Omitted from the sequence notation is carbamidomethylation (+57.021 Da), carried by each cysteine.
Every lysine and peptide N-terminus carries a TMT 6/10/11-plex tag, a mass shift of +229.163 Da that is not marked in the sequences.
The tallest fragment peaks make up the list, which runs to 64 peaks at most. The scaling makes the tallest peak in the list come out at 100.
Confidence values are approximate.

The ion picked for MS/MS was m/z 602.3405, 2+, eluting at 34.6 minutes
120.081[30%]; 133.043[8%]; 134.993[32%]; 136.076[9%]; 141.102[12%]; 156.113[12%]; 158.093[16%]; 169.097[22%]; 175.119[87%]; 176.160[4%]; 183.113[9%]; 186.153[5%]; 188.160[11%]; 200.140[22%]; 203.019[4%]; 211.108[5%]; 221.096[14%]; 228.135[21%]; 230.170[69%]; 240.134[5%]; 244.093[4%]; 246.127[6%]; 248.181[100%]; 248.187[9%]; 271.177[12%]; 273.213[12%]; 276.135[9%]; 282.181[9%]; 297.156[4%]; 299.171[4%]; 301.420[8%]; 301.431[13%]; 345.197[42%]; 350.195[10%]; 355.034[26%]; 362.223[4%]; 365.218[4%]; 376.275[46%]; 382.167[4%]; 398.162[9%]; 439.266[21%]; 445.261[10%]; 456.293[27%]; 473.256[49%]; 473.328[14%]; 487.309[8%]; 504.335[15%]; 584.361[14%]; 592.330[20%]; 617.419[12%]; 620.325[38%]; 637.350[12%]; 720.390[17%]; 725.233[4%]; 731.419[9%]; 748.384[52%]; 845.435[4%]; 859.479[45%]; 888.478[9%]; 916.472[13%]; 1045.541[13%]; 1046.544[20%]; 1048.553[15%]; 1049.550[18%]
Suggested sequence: DQFQPAIR (99%)
PTMs: only the fixed ones; Theoretical neutral mass: 1202.6611 Da; Precursor mass error: +4.5 ppm; Matched intensity: 53%; Bond coverage: 7 of 7; Source protein: Receptor-type tyrosine-protein phosphatase T (Ptprt, Q99M80); Protein positions: 876-883; Stretches of unproven order: none
Annotation:
  120.081 immonium F
  141.102 internal-PA-CO
  158.093 y1-NH3
  169.097 internal-PA
  175.119 y1
  230.170 whole tag
  271.177 y2-NH3
  276.135 internal-QF
  282.181 internal-PAI
  297.156 internal-QPA
  345.197 b1
  439.266 y4-NH3
  445.261 a2
  456.293 y4
  473.256 b2
  592.330 a3
  620.325 b3
  720.390 a4
  731.419 y6
  748.384 b4
  845.435 b5
  859.479 y7
  888.478 a6
  916.472 b6

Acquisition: Sample: Mus musculus. The enzyme used for digestion was trypsin. Fragmentation: HCD; instrument: Q Exactive HF.